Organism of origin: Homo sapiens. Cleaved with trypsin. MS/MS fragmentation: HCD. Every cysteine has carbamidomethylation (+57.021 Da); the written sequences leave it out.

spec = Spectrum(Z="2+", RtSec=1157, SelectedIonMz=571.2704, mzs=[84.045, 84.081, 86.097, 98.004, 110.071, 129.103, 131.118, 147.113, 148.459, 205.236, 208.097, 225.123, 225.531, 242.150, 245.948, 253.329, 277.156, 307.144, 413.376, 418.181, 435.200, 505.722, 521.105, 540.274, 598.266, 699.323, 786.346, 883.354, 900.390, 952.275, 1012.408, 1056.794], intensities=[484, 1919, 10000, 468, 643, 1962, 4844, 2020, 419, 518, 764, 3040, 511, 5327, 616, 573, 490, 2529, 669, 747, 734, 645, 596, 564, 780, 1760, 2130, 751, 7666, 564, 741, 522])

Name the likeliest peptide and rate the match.
1. LQNSTYQCK (confidence 0.99)

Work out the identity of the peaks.
  86.10 Imm-L/I
  900.39 y(7)
  242.15 b(2)
  225.12 b(2)-NH3
  307.14 y(2)
  786.35 y(6)
  147.11 y(1)
  129.10 y(1)-H2O
  84.08 Imm-K-NH3
  598.27 y(4)
  883.35 y(7)-NH3
  435.20 y(3)
  505.72 y(8)-H2O++
  84.05 Imm-Q-NH3

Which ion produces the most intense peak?
The ion Imm-L/I gives the peak at m/z 86.097; it corresponds to the immonium ion of leucine or isoleucine.